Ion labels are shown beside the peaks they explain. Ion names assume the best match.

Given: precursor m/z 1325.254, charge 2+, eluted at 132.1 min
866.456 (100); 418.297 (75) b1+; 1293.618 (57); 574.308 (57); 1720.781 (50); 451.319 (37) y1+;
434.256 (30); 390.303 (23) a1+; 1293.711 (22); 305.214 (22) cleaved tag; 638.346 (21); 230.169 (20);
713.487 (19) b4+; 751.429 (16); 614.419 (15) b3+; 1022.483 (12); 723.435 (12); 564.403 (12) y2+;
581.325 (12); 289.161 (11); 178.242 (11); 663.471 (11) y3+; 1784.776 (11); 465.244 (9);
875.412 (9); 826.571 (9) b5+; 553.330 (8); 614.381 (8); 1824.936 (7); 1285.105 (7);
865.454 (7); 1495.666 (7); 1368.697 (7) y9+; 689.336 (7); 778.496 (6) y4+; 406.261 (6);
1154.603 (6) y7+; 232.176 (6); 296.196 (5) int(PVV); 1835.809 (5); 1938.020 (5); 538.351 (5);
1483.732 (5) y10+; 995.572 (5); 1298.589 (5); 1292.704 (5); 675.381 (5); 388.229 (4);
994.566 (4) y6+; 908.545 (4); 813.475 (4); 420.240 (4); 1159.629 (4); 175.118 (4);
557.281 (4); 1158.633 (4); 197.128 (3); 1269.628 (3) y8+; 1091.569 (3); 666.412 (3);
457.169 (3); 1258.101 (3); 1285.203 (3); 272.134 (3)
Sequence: [TMTpro]-LPVVIGGLLDVDC[Carbamidomethyl]SEDVIK[TMTpro] [99%]
Mods: a TMTpro tag on the N-terminus, carbamidomethylation on C13 and a TMTpro tag on K19; Chemical formula: C106[13C]14H203N23[15N]4O36S; Calculated mass: 2648.4956 Da; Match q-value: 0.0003; Measured neutral mass: 2648.493 Da; Stretches of unproven order: P2-V3, G6-L9, S14-E15

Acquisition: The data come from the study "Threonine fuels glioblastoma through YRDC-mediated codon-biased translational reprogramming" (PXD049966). Derived from Homo sapiens. Cell pellets lysed in NP-40 buffer with protease and phosphatase inhibitors; 50 µg protein trypsin-digested, TMTpro labelled, fractionated, and analysed on an Orbitrap Fusion Lumos with MS2 acquisition. Conditions of this sample: strain: GSC456; material: glioblastoma stem cells; health: glioblastoma; fraction: 04. The proteins had been digested by trypsin. Instrument and fragmentation method: Orbitrap Fusion Lumos, HCD.